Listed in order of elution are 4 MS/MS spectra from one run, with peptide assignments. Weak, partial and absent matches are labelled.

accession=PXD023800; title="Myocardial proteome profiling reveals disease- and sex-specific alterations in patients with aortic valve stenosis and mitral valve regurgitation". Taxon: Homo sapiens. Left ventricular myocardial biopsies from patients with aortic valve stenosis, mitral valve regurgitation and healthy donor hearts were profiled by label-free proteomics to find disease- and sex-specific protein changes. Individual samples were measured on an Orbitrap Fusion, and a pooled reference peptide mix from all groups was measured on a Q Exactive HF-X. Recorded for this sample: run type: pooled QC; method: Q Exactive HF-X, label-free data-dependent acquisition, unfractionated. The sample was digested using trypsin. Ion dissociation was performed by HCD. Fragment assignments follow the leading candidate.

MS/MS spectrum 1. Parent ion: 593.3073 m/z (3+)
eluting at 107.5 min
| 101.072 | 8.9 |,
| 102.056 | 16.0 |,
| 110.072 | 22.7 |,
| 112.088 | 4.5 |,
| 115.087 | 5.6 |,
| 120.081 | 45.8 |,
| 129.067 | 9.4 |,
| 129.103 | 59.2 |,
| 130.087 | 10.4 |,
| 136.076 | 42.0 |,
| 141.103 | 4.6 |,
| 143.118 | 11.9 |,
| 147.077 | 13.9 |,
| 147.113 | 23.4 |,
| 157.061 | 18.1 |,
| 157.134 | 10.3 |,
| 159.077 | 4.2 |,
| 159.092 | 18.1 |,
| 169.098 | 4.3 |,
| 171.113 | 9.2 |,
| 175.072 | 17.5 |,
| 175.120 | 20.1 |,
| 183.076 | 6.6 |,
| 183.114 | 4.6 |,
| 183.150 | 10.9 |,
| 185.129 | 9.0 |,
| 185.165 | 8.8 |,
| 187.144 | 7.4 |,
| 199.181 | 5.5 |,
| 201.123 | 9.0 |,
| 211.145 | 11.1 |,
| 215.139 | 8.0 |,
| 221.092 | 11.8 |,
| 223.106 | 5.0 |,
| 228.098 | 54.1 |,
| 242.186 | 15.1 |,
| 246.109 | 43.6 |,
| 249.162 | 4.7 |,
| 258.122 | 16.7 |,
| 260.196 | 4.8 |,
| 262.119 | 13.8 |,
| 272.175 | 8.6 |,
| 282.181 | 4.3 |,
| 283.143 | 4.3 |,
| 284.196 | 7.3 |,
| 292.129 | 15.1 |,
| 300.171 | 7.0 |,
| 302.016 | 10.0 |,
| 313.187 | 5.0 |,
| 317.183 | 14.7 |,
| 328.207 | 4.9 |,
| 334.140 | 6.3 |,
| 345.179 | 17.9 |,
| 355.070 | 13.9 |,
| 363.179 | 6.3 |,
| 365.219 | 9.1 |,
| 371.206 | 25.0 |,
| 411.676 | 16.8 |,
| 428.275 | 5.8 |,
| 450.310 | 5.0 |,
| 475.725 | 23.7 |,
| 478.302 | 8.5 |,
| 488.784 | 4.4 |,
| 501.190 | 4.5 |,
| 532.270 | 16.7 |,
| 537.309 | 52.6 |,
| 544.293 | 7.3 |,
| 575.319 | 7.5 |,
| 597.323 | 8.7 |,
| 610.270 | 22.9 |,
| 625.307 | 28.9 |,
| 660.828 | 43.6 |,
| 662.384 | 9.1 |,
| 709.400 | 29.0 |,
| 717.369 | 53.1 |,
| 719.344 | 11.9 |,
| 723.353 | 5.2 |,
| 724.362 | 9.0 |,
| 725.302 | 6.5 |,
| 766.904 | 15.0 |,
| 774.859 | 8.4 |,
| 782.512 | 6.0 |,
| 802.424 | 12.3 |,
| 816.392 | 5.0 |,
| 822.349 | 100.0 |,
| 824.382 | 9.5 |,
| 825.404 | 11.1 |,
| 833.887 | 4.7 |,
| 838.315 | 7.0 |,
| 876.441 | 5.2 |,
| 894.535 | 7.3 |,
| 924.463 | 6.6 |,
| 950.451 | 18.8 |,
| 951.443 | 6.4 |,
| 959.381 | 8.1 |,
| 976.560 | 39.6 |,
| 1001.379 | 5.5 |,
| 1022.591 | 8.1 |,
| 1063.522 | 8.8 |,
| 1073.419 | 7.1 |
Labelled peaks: y_1 (175.12), y_6 (610.27), y_7 (725.30), y_8 (822.35), y_8^2 (411.68), y_9 (950.45), y_9^2 (475.73), y_10 (1063.52), y_10^2 (532.27), y_11^2 (625.31), y_12^2 (660.83), y_13^2 (717.37), y_14^2 (766.90), y_15^2 (802.42), b_2 (175.07), b_3 (246.11), b_4 (345.18), b_2-H2O (157.06), b_3-H2O (228.10), a_2 (147.08), a_4 (317.18), internal-AV-CO (143.12), internal-LA-CO (157.13), internal-SA (159.08), internal-AV (171.11), internal-LA (185.13), internal-LK (242.19), internal-AW (258.12), internal-WL-CO (272.18), internal-AVL (284.20), internal-WL (300.17), internal-LAW (371.21), imm H (110.07), imm R-NH3 (112.09), imm W (159.09)
Possible identities:
#1 SSAVLAWLKPDHD(-h2o)GGSR (toss-up)
#2 SSAVLAWLKPDHDGGS(-h2o)R (long shot)
Positional isomers that this scan does not fully resolve.

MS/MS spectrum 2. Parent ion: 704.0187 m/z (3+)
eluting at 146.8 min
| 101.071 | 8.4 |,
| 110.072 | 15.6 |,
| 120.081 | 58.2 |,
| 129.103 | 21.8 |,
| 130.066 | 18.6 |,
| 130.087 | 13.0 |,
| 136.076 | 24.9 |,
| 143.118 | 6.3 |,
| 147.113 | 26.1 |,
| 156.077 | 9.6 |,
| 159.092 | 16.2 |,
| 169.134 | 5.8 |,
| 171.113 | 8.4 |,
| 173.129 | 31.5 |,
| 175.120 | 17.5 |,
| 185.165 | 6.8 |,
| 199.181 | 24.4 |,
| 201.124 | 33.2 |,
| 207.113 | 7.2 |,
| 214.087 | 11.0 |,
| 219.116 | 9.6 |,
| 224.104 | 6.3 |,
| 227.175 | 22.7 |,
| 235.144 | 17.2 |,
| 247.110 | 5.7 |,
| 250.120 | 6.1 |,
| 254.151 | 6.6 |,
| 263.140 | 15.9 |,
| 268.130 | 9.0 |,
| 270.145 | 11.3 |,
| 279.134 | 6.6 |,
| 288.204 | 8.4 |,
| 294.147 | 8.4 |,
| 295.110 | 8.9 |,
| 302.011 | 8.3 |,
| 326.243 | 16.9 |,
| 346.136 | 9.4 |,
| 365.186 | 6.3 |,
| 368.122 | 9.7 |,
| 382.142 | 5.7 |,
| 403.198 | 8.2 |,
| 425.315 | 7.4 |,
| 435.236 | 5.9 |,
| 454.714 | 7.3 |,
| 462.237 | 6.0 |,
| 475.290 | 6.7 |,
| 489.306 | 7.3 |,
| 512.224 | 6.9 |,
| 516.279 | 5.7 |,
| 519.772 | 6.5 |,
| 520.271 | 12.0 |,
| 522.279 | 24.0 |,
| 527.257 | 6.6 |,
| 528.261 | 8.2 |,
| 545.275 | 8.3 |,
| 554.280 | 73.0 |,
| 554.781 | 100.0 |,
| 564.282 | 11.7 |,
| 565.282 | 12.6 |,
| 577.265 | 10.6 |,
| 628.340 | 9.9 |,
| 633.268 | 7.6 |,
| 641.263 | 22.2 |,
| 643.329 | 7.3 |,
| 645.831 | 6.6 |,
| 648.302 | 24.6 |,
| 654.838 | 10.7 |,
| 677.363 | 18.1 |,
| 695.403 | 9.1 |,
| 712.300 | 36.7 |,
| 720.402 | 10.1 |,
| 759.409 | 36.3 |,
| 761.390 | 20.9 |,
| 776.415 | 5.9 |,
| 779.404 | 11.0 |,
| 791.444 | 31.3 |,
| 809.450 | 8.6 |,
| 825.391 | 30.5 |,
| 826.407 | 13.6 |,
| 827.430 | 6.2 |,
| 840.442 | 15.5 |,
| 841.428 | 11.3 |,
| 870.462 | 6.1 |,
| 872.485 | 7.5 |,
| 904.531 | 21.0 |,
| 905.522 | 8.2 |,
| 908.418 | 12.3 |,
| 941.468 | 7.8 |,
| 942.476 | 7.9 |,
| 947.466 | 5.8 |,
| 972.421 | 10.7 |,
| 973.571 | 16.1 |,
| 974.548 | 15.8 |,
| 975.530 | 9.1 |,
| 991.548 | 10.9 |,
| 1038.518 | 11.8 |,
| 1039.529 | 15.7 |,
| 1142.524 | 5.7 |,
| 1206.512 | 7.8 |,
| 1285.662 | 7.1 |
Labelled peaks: y_1 (147.11), y_4 (512.22), y_5 (641.26), y_6 (712.30), y_7 (825.39), y_8 (972.42), y_10 (1206.51), b_2 (227.18), b_3 (326.24), b_6 (720.40), b_7 (791.44), b_8 (904.53), b_9 (991.55), b_11 (1285.66), b_11^2 (643.33), y_1-H2O (129.10), y_1-NH3 (130.09), y_8-CH4SO (908.42), y_10-CH4SO (1142.52), b_9-NH3 (974.55), a_2 (199.18), internal-SFM(ox) (382.14), imm Q (101.07), imm H (110.07), imm F (120.08)
Possible identities:
#1 LLVEHQAISFM(ox)LAEM(diox)AMK (toss-up)
#2 LLVEHQAISFM(ox)LAEMAM(diox)K (toss-up)
Positional isomers that this scan does not fully resolve.

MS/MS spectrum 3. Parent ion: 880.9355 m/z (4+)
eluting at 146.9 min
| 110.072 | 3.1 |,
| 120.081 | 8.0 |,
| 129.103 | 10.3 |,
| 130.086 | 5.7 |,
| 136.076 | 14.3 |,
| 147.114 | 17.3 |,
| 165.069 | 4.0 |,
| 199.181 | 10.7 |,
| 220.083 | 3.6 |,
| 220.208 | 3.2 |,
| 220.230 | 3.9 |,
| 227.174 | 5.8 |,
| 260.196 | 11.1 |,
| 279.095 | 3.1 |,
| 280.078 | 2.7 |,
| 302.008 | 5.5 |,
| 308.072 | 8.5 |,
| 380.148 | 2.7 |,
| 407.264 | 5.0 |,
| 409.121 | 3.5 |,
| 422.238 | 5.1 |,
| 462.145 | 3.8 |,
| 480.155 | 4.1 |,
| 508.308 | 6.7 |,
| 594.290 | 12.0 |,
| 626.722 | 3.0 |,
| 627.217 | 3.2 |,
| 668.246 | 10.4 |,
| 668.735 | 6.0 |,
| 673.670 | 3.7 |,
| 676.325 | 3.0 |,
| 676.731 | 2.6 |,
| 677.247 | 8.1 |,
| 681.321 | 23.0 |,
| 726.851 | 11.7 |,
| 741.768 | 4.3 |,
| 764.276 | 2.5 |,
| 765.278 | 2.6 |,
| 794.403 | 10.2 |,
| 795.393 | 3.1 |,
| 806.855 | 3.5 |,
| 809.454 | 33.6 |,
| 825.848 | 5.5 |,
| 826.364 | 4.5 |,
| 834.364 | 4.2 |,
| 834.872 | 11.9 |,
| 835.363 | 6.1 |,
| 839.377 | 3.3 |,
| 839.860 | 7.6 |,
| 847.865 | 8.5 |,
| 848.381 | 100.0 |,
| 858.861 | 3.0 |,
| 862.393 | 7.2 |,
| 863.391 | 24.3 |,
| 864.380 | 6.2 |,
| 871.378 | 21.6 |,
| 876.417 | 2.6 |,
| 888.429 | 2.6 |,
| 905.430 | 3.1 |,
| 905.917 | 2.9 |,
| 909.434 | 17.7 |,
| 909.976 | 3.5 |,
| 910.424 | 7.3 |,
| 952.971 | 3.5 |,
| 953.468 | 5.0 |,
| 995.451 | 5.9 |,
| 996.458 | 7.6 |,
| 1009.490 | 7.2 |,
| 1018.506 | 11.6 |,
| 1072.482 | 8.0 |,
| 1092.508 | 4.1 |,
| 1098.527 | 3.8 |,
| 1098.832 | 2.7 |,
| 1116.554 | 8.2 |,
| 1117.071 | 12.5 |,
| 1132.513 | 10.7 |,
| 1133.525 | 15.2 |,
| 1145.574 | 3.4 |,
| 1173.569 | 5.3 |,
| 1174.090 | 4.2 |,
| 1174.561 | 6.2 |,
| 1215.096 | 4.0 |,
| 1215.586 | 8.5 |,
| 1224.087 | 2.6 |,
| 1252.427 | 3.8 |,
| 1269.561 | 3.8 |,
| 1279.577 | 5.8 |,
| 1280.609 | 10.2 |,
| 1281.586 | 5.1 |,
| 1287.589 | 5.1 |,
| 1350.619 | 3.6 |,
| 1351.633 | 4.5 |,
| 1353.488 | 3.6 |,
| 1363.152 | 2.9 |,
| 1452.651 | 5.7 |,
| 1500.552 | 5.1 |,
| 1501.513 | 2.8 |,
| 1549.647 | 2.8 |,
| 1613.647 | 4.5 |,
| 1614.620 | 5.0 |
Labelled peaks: y_1 (147.11), y_3 (422.24), y_5 (594.29), y_6 (681.32), y_7 (794.40), y_8 (909.43), y_9 (1072.48), y_12 (1287.59), b_2 (227.17), b_18^2 (952.97), b_19^2 (1018.51), b_21^2 (1116.55), b_23^2 (1173.57), b_26^2 (1363.15), y_1-H2O (129.10), y_1-NH3 (130.09), y_12-H2O (1269.56), b_19-H2O^2 (1009.49), b_24-H2O^2 (1215.10), b_24-NH3^2 (1215.59), a_2 (199.18), imm H (110.07), imm F (120.08), imm Y (136.08), b_18^2 iso1 (953.47)
Possible identities:
#1 ILTDTQSSKPSPTQHPVSMPVGGTYDLSGDFQK picked at isotope +2 (very likely)

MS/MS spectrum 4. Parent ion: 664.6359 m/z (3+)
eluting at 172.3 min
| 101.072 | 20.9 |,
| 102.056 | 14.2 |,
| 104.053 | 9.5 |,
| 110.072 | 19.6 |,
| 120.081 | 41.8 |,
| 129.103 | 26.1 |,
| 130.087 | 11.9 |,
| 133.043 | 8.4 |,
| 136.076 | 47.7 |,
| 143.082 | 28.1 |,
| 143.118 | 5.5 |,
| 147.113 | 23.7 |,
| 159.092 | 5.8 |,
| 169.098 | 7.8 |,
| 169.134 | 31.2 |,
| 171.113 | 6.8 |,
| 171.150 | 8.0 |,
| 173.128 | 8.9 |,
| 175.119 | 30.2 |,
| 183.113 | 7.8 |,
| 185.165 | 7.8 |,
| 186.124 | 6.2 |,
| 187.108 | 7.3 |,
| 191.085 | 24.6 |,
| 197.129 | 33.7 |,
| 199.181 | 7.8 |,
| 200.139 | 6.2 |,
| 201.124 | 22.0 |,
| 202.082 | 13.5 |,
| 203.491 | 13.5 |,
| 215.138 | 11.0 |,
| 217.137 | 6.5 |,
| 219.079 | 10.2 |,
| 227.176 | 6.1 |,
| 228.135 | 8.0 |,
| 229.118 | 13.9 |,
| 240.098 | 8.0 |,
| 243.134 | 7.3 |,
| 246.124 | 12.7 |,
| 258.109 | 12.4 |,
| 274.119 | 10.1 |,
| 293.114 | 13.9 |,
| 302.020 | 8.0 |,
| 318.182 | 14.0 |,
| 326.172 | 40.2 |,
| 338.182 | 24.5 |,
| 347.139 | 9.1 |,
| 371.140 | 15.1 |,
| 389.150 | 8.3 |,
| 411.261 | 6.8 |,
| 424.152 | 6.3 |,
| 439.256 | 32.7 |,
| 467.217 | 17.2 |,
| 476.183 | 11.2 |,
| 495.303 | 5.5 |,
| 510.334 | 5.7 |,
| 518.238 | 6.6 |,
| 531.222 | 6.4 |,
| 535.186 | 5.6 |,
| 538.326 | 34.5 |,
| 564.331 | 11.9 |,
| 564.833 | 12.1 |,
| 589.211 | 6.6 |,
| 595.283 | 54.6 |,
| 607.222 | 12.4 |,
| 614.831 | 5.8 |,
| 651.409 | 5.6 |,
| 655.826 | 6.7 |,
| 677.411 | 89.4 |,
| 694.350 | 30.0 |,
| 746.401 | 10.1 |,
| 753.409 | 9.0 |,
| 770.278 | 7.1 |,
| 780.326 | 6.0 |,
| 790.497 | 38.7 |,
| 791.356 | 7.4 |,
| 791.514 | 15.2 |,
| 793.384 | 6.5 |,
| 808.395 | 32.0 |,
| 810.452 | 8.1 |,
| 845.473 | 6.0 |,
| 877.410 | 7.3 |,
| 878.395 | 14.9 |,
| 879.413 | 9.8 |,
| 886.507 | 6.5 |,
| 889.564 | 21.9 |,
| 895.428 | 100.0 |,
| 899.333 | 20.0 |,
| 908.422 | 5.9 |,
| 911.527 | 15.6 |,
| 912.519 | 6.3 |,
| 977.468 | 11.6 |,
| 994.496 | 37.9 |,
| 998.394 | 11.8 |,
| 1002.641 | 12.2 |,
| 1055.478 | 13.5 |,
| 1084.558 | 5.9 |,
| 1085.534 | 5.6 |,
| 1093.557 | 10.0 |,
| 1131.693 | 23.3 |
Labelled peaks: y_1 (175.12), y_2 (338.18), y_4 (595.28), y_5 (694.35), y_6 (808.40), y_7 (895.43), y_8 (994.50), y_9 (1093.56), b_2 (219.08), b_3 (347.14), b_4 (476.18), b_5 (607.22), b_6 (770.28), b_7 (899.33), b_8 (998.39), y_7-H2O (877.41), y_7-NH3 (878.40), y_8-NH3 (977.47), b_5-H2O (589.21), a_2 (191.09), internal-MQE-H2O (371.14), internal-MQE (389.15), internal-EMY (424.15), imm Q (101.07), imm E (102.06), imm M (104.05), imm Y (136.08)
Possible identities:
#1 SMQEMYEVVSNVQEYR (near certain)